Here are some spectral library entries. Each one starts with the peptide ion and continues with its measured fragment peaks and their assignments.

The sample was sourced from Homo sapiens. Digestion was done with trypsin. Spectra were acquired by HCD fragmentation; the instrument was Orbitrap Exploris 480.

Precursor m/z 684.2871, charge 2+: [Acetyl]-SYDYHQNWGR
110.071 50 imm H
120.080 8
129.101 15
136.075 100 imm Y
158.092 5 y1-NH3
175.118 16 y1
200.102 9
201.085 7
232.139 12 y2
251.101 7 internal YD-CO
266.123 6 internal HQ
272.170 5
273.134 6 internal YH-CO
275.101 21 b2-H2O
279.096 39 internal YD
293.112 8 b2
301.127 11 internal YH
381.674 8
390.126 5 b3-H2O
399.191 41 y6^2
408.138 21 b3
418.217 14 y3
472.209 6 y7-NH3^2
480.723 18 y7^2
515.234 5 y4-NH3
532.260 35 y4
538.239 9 y8^2
619.767 9 y9^2
642.306 8
643.293 18 y5-NH3
660.318 74 y5
675.284 7 precursor-H2O^2
675.778 10 precursor-NH3^2
708.259 9 b5
780.352 6 y6-NH3
797.375 66 y6
836.311 5 b6
960.439 27 y7
1050.557 5
1075.466 26 y8
How sure: 0.99

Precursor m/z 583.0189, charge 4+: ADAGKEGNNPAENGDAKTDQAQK
110.071 22
115.086 12
129.102 100 y1-H2O
130.086 20 y1-NH3
141.065 53
141.102 16 internal PA-CO
147.112 36 y1
159.076 52 a2
169.096 15 internal PA
175.118 11
186.123 14 internal GK
187.071 57 b2
257.160 12 y2-H2O
258.144 14 y2-NH3
338.181 17
339.184 29
445.239 26 y8^2
474.268 13 y4
491.569 13 y14^3
491.899 14 y14^3+i
498.216 11
531.265 17 y10^2
588.286 14 y11^2
588.780 23
643.803 11 y12-H2O^2
644.310 11 y12-H2O^2+i
652.805 21 y12^2
654.286 13 b14-H2O^2
671.307 19
688.324 16 y13^2
688.824 18 y13^2+i
690.339 36 y6
728.332 12
728.840 13
736.851 40 y14^2
737.348 43 y14^2+i
743.336 17 b8
840.358 12
857.368 26 b9
889.473 15 y8
How sure: 0.99